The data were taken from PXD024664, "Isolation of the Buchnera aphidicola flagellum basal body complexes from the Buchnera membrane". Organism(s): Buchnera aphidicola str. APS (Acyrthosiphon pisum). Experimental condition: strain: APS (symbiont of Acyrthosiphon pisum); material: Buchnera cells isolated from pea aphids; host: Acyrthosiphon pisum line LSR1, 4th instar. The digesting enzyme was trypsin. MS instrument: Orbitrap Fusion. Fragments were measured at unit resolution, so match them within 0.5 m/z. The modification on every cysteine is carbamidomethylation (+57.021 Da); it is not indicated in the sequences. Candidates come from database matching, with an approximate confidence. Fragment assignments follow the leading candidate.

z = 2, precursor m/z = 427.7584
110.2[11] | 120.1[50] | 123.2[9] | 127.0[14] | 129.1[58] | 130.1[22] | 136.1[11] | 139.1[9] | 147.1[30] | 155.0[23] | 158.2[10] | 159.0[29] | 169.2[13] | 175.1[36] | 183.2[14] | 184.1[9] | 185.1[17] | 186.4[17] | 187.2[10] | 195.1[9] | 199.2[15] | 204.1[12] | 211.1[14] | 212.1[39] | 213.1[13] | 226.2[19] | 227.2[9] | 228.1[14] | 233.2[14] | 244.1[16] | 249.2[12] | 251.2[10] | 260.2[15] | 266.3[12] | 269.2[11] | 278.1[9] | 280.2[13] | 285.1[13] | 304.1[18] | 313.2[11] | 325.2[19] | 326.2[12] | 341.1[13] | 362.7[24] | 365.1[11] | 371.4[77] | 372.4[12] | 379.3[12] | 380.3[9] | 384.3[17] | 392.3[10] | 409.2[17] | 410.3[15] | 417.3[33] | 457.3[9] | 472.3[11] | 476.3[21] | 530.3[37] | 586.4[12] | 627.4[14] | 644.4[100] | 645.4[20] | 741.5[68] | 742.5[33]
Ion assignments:
175.1	y1+
183.2	a2+
211.1	b2+
304.1	y2+
325.2	b3+
371.4	y6++
417.3	y3+
530.3	y4+
627.4	y5-NH3+
644.4	y5+
645.4	y5+ isotope
741.5	y6+
742.5	y6+ isotope
Peptide candidates:
- IPNLIER: almost certain
Elemental formula: C38H67N11O11 | Matched intensity: 37% | Bonds covered: 6 of 6 | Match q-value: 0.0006